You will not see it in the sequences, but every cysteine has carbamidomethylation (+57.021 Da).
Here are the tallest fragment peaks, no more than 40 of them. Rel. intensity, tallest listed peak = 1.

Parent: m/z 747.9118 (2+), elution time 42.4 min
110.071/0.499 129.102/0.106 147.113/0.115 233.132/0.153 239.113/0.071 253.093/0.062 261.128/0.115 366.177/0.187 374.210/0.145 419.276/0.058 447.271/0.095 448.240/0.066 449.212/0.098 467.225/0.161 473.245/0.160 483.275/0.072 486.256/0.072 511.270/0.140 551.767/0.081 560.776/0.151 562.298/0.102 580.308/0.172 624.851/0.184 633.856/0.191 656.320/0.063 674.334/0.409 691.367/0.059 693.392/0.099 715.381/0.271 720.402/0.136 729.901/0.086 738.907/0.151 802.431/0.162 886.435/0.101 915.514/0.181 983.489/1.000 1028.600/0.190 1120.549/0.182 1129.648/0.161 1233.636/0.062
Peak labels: 147.113 [y1+ +K]; 448.240 [y4+ +ATE]; 674.334 [y6+ +PE]; 802.431 [y7+ +K]; 915.514 [y8+ +L]; 1028.600 [y9+ +L]; 1129.648 [y10+ +T]; 633.856 [y11++ +H]; 691.367 [y12++ +D]; 366.177 [b3+ +IDH]; 467.225 [b4+ +T]; 580.308 [b5+ +L]; 693.392 [b6+ +L]; 129.102 [y1-H2O+]; 656.320 [y6-H2O+]; 624.851 [y11-H2O++]; 449.212 [b4-H2O+]; 562.298 [b5-H2O+]; 738.907 [p-H2O++]; 239.113 [internal-HT]; 253.093 [internal-DH]; 110.071 [imm(H)]
Ranking:
- IDHTLLKPEATEK, firm, 99%
Modifications: none
Mass error: +0.1 ppm
Bond coverage: 9 of 12
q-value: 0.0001
Source protein: Deoxyribose-phosphate aldolase (deoC, A0A857DHH7)
Observed mass: 1493.809 Da
Order not fixed by the main ion series: P8-E9, A10-E12
Further peaks fit a co-eluting peptide: M[Oxidation]IIHPGQVEPSNR (2+), giving 261.128 [b2+]; 374.210 [b3+]; 473.245 [y4+]; 511.270 [b4+]; 886.435 [y8+]; 983.489 [y9+]; 1120.549 [y10+]; 1233.636 [y11+]

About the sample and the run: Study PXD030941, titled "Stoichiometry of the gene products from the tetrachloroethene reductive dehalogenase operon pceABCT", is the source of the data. Biological source: Dehalobacter restrictus. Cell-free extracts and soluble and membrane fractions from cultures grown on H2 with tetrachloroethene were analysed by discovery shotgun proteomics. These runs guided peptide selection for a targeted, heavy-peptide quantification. Digestion: trypsin. For these measurements the instrument was Orbitrap Exploris 480 and fragmentation was done by HCD.